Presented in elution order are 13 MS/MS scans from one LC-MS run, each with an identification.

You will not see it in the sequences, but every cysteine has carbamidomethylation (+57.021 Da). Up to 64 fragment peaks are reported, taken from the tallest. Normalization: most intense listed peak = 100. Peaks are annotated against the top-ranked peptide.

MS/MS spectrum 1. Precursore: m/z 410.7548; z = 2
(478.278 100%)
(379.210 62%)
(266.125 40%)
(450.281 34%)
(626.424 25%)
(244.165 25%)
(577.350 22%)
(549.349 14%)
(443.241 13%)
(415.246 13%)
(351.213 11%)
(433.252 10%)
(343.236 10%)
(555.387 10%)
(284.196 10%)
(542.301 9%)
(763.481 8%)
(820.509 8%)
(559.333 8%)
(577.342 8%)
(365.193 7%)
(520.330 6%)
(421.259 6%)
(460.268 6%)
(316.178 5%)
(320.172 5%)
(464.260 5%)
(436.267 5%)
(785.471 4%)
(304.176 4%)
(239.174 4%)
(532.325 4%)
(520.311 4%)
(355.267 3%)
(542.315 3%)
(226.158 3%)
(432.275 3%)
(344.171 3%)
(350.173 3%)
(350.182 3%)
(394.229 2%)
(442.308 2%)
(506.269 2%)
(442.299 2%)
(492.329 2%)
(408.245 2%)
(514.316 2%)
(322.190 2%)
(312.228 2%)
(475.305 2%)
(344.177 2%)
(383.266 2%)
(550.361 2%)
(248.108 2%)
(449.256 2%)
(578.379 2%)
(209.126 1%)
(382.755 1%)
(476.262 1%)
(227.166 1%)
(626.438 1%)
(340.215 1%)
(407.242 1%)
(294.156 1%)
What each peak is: y2 = 244.165, y3 = 343.236, y4 = 442.299, y5 = 555.387, y6 = 626.424, y7 = 763.481, b3 = 266.125, b4 = 379.210, b5 = 478.278, b6 = 577.342, b5-H2O = 460.268, b6-H2O = 559.333, a4 = 351.213, a5 = 450.281, a6 = 549.349, p = 820.509, internal ALV = 284.196, internal LVV = 312.228, internal HAL = 322.190, internal ALVV = 383.266, internal HALV = 421.259
Proposed sequence: GHALVVPK [99%]
PTMs: none
Precursor mass error: -2.0 ppm
Matched intensity: 69%
Bond coverage: 6 of 7

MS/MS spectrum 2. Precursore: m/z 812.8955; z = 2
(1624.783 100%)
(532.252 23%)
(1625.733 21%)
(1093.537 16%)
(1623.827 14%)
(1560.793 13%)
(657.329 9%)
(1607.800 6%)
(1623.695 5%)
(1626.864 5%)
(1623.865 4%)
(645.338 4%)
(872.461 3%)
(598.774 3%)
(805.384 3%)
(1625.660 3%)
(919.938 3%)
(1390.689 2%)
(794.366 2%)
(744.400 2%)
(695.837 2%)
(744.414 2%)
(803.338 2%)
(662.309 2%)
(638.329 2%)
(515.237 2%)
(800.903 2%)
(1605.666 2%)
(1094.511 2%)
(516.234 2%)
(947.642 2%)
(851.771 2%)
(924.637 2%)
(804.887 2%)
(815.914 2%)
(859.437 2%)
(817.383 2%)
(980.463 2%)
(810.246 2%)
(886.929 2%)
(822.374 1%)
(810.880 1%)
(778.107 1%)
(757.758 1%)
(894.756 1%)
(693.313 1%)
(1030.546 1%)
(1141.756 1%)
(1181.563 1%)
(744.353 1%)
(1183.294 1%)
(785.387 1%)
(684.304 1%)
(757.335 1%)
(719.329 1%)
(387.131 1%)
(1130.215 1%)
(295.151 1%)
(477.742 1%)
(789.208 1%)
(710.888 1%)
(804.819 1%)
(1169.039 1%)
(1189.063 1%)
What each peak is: y4 = 532.252, y5 = 645.338, y6 = 744.414, y7 = 872.461, y10²⁺ = 638.329, y11 = 1390.689, y11²⁺ = 695.837, b8 = 980.463, b9 = 1093.537, y4-NH3 = 515.237, b7-CH4SO = 817.383, p = 1624.783
Proposed sequence: YADKM[Oxidation]QQVIPCQK [99%]
PTMs: oxidation on M5
Precursor mass error: +1.0 ppm
Matched intensity: 52%
Bond coverage: 6 of 12
Protein's organism: Chryseobacterium nematophagum

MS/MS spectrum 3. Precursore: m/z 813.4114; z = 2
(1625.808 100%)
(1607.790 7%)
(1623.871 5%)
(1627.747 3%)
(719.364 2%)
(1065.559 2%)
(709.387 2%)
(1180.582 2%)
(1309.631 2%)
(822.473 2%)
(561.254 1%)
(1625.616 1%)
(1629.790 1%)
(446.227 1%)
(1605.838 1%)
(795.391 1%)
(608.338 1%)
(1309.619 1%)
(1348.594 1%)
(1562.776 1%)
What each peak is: y5 = 608.338, y6 = 709.387, y7 = 822.473, y9 = 1065.559, y10 = 1180.582, y11 = 1309.631, y12²⁺ = 719.364, b4 = 446.227, b5 = 561.254, b12-H2O = 1348.594, p = 1625.808
Proposed sequence: STKEDNELTNFSIK [90%]
PTMs: none
Precursor mass error: +8.5 ppm
Matched intensity: 84%
Bond coverage: 7 of 13
Protein's organism: Chryseobacterium nematophagum

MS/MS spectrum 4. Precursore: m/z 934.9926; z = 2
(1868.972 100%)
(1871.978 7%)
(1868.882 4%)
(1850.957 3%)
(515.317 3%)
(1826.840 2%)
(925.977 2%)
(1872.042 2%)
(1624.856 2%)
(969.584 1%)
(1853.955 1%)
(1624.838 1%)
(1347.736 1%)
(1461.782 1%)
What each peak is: y5 = 515.317, y9 = 969.584, y12 = 1347.736, y13 = 1461.782, y14 = 1624.838, p-H2O²⁺ = 925.977, p = 1868.972
Proposed sequence: MLYNSQYANRLPIGTK [90%]
PTMs: none
Precursor mass error: +4.9 ppm
Matched intensity: 83%
Bond coverage: 5 of 15

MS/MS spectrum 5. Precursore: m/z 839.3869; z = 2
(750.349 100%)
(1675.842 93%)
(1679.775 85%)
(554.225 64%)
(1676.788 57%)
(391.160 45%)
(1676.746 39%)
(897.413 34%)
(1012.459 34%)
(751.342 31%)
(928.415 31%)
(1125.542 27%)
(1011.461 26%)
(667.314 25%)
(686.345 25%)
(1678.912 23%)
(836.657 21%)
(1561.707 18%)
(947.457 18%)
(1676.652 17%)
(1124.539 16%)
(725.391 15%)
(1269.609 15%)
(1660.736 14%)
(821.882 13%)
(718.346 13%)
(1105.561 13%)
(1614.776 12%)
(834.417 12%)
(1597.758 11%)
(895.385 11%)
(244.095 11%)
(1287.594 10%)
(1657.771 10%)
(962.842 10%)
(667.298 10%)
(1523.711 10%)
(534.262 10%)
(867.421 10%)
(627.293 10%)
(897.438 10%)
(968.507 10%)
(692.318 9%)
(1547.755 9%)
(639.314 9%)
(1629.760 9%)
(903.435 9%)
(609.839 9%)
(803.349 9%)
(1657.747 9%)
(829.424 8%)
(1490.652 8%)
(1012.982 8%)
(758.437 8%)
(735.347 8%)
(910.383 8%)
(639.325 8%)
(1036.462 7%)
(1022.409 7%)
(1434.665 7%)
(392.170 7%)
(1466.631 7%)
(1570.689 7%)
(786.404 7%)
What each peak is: y7 = 750.349, y8 = 897.413, y9 = 1011.461, y10 = 1124.539, y11 = 1287.594, y12 = 1434.665, b2 = 244.095, b3 = 391.160, b4 = 554.225, b5 = 667.314, b7 = 928.415, y7-CH4SO = 686.345, y9-CH4SO = 947.457, y11-H2O = 1269.609, a5 = 639.314
Proposed sequence: NEFYINFPSNTM[Oxidation]GK [90%]
PTMs: oxidation on M12
Precursor mass error: +5.2 ppm
Matched intensity: 35%
Bond coverage: 6 of 13
Protein's organism: Chryseobacterium nematophagum

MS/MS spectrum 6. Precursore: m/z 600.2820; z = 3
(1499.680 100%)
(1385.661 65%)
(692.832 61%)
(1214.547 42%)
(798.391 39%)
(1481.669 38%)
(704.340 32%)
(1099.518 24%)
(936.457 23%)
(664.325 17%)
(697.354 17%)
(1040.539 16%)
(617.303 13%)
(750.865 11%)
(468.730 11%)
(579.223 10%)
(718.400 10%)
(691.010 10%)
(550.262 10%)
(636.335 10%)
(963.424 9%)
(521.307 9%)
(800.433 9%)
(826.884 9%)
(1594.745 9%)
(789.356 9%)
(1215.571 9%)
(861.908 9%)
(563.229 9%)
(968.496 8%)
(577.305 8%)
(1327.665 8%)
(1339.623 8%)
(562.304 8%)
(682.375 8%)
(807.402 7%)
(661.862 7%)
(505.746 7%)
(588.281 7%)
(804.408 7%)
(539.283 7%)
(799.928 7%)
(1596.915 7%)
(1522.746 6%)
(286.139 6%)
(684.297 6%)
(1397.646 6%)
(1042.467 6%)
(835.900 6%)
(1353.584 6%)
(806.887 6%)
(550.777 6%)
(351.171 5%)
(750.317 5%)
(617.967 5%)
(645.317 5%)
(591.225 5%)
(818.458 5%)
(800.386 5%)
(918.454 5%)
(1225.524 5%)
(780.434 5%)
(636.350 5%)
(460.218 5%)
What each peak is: y4 = 521.307, y5 = 636.335, y7 = 936.457, y7²⁺ = 468.730, y8 = 1099.518, y8²⁺ = 550.262, y9 = 1214.547, y10²⁺ = 664.325, y11²⁺ = 692.832, y12 = 1499.680, y13²⁺ = 806.887, y7-H2O = 918.454, y7-NH3²⁺ = 460.218, y12-H2O = 1481.669, y13-H2O = 1594.745, y14-NH3²⁺ = 826.884, internal GLD = 286.139, internal DYHY = 579.223
Proposed sequence: EGLDGLDYHYDVFQK [99%]
PTMs: none
Precursor mass error: +1.8 ppm
Matched intensity: 46%
Bond coverage: 9 of 14

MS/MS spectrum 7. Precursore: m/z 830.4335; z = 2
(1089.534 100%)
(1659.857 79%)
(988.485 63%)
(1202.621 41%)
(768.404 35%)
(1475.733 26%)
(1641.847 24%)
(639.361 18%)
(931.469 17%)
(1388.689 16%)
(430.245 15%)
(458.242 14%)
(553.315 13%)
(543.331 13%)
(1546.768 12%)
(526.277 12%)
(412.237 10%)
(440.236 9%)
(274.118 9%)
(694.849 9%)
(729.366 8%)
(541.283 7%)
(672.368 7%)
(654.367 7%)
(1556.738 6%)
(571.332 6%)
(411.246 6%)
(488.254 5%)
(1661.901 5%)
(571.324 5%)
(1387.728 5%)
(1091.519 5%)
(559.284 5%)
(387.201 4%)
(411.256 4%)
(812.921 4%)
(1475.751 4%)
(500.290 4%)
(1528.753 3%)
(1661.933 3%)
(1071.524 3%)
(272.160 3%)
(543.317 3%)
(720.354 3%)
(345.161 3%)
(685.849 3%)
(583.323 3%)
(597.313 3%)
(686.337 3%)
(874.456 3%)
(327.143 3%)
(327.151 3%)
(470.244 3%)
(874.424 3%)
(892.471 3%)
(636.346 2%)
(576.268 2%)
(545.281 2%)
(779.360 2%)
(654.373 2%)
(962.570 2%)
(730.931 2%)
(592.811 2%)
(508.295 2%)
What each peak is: y3 = 411.246, y4 = 526.277, y5 = 639.361, y6 = 768.404, y7 = 931.469, y8 = 988.485, y9 = 1089.534, y10 = 1202.621, y11 = 1388.689, y11²⁺ = 694.849, y12 = 1475.733, y13 = 1546.768, b3 = 272.160, b4 = 458.242, b5 = 571.324, b6 = 672.368, b8 = 892.471, y9-H2O = 1071.524, y10-H2O²⁺ = 592.811, y11-H2O²⁺ = 685.849, y11-NH3²⁺ = 686.337, y12-H2O²⁺ = 729.366, y13-H2O = 1528.753, b4-H2O = 440.236, b5-H2O = 553.315, b6-H2O = 654.367, b8-H2O = 874.456, a4 = 430.245, a5 = 543.331, p = 1659.857, internal SW = 274.118, internal SWL = 387.201, internal SWLT = 488.254
Proposed sequence: LASWLTGYEIDVHR [99%]
PTMs: none
Precursor mass error: +6.5 ppm
Matched intensity: 81%
Bond coverage: 11 of 13
Protein's organism: Chryseobacterium nematophagum

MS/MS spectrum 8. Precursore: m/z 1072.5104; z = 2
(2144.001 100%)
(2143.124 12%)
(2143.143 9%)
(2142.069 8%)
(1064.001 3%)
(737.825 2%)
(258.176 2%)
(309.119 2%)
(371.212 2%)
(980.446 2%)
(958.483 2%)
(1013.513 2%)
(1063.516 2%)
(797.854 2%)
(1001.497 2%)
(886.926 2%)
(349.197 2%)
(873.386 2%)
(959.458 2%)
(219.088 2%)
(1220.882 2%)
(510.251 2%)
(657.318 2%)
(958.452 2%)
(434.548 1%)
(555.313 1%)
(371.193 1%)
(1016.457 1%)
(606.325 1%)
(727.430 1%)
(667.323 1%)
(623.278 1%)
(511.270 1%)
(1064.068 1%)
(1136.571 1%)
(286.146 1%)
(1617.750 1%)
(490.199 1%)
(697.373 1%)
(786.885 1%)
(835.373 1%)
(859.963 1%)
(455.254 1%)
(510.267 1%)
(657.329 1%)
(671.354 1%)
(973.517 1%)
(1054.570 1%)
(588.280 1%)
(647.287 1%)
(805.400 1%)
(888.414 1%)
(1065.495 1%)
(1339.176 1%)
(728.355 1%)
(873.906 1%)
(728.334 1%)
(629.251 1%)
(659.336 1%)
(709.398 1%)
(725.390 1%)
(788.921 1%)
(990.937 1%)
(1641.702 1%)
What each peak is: y4 = 510.251, y5 = 657.329, y6 = 728.355, y8 = 980.446, y14²⁺ = 873.386, y16²⁺ = 958.452, b8 = 888.414, b9 = 1001.497, b14-NH3 = 1617.750, b17-NH3²⁺ = 990.937, p-H2O²⁺ = 1063.516, p-NH3²⁺ = 1064.001, p = 2144.001
Proposed sequence: IDGIETMQIYDHAFYAEK [90%]
PTMs: none
Precursor mass error: +6.1 ppm
Matched intensity: 56%
Bond coverage: 8 of 17

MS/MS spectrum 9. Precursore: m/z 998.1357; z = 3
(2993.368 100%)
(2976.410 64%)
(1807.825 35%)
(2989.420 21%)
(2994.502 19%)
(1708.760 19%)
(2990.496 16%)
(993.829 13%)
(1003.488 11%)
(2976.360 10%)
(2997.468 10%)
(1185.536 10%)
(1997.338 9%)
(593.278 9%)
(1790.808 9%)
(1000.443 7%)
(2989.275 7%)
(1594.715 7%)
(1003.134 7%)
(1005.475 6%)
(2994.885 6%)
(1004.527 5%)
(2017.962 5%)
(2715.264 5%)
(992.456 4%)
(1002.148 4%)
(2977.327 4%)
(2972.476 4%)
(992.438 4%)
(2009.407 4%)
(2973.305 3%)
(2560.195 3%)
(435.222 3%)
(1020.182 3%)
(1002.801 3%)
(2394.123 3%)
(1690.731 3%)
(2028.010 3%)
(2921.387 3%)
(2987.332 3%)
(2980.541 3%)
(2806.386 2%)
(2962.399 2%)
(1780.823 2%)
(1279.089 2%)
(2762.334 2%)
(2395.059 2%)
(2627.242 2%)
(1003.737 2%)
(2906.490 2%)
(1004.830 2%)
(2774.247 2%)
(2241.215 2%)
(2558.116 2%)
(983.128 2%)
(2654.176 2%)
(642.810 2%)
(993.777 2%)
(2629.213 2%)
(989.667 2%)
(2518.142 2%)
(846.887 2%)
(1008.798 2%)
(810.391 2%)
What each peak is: y4 = 435.222, y7 = 810.391, y10 = 1185.536, y10²⁺ = 593.278, y11²⁺ = 642.810, y22 = 2394.123, y23²⁺ = 1279.089, y25 = 2715.264, b15 = 1594.715, b16 = 1708.760, b17 = 1807.825, b23 = 2558.116, b16-H2O = 1690.731, b17-NH3 = 1790.808, p-NH3³⁺ = 992.456
Proposed sequence: YNSAYSDQHTTVGGLNVPDYFDISNSK [90%]
PTMs: none
Precursor mass error: +11.0 ppm
Matched intensity: 22%
Bond coverage: 8 of 26
Protein's organism: Chryseobacterium nematophagum

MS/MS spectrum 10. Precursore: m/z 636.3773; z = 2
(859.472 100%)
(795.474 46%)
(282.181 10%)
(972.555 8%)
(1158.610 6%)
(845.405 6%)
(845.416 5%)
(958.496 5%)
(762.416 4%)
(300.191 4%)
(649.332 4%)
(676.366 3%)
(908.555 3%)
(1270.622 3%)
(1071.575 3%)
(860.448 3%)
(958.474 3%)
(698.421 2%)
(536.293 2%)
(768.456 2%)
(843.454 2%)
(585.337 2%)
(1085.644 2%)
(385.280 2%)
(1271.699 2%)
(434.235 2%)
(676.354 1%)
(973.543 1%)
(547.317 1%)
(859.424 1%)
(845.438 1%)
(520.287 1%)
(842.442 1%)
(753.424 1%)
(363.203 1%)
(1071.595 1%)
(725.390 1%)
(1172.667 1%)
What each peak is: y4 = 520.287, y5 = 649.332, y6 = 762.416, y7 = 859.472, y8 = 972.555, y9 = 1085.644, y10 = 1172.667, b3 = 300.191, y5-CH4SO = 585.337, y6-CH4SO = 698.421, y7-CH4SO = 795.474, y7-NH3 = 842.442, y8-CH4SO = 908.555, b3-H2O = 282.181
Proposed sequence: VSIIPLEM[Oxidation]VVR [99%]
PTMs: oxidation on M8
Precursor mass error: +6.4 ppm
Matched intensity: 76%
Bond coverage: 7 of 10
Protein's organism: Chryseobacterium nematophagum

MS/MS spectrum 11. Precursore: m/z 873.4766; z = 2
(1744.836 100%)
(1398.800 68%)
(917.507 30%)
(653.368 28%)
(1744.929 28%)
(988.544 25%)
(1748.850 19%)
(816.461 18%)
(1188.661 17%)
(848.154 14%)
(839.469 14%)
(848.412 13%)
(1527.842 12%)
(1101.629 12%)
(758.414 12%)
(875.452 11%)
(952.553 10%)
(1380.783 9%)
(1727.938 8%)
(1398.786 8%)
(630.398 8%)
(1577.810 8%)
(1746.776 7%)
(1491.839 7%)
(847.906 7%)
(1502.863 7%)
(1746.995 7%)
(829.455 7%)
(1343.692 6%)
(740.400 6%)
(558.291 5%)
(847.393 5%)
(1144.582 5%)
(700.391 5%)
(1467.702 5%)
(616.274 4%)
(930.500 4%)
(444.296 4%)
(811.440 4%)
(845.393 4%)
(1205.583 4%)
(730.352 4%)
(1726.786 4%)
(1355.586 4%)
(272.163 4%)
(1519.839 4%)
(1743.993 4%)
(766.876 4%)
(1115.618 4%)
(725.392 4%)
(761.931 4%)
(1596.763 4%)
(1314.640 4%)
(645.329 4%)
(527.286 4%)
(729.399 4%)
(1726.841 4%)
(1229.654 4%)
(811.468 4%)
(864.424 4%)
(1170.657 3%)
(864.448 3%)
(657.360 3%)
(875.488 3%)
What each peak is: y4 = 444.296, y6 = 630.398, y8 = 816.461, y9 = 917.507, y10 = 988.544, y11 = 1101.629, y12 = 1188.661, y14 = 1398.800, y15 = 1527.842, b5 = 558.291, b6 = 645.329, b7 = 758.414, b8 = 829.455, b9 = 930.500, y12-H2O = 1170.657, y14-H2O = 1380.783, b7-H2O = 740.400, b8-H2O = 811.440, internal SLA = 272.163
Proposed sequence: AFEPISLATGESVGIVR [99%]
PTMs: none
Precursor mass error: +1.5 ppm
Matched intensity: 38%
Bond coverage: 9 of 16
Protein's organism: Chryseobacterium nematophagum

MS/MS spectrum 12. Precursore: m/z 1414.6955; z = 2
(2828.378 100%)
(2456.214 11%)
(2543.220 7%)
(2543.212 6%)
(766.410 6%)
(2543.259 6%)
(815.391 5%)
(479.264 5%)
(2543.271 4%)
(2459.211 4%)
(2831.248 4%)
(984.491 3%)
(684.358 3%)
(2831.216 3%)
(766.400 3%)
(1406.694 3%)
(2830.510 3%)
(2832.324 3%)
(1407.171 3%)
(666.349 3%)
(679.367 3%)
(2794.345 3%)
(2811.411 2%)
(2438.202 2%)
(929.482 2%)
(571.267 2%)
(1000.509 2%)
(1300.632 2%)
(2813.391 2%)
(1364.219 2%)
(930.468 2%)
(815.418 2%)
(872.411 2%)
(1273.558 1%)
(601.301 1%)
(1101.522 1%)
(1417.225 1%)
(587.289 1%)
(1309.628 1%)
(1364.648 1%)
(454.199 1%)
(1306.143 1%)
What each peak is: y4 = 479.264, y6 = 679.367, y7 = 766.410, y8 = 929.482, y9 = 1000.509, y12 = 1300.632, y23 = 2456.214, y24 = 2543.259, b6 = 571.267, b7 = 684.358, b8 = 815.391, b9 = 872.411, y23-H2O = 2438.202, b7-H2O = 666.349, p = 2828.378
Proposed sequence: DVASPTIMGLDSNNLSNVAYSSIFANK [90%]
PTMs: none
Precursor mass error: +2.3 ppm
Matched intensity: 69%
Bond coverage: 12 of 26

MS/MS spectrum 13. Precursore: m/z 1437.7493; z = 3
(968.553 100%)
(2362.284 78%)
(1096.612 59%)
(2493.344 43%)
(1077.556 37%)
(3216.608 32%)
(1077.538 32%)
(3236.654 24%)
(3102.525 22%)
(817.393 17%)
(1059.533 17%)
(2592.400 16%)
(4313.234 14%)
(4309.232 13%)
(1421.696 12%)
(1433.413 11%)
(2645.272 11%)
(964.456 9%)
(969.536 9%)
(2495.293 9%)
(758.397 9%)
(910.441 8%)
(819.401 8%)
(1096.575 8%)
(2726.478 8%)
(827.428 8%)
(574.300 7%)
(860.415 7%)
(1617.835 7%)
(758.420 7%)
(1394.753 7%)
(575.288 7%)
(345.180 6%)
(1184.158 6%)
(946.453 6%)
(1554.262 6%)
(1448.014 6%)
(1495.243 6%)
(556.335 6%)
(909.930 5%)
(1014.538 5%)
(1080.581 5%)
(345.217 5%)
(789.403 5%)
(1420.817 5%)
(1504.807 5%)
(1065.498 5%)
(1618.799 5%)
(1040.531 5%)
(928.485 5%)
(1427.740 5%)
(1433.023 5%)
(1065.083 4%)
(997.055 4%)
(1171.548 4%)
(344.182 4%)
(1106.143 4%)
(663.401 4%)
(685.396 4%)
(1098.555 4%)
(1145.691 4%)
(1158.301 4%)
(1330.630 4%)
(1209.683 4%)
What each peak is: y5 = 574.300, y7 = 758.420, y9 = 968.553, y10 = 1096.612, y11 = 1209.683, y22 = 2362.284, y23 = 2493.344, y24 = 2592.400, y28²⁺ = 1504.807, y30²⁺ = 1617.835, b8 = 817.393, b9 = 964.456, b10 = 1077.538, b29 = 3102.525, y30-H2O = 3216.608, b9-H2O = 946.453, b10-H2O = 1059.533, a8 = 789.403
Proposed sequence: TTDVTGEIFLPEGVEMVMPGDNLTITVELLQPIALNDGLR [90%]
PTMs: none
Precursor mass error: +4.5 ppm
Matched intensity: 58%
Bond coverage: 12 of 39
Protein's organism: Chryseobacterium nematophagum

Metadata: Organism: Chryseobacterium nematophagum. Sample details: material: culture supernatant (secreted proteins); time: overnight culture; extract: TCA precipitation. Enzymatic digestion was performed using trypsin. The mass spectrometer used for acquisition was timsTOF HT.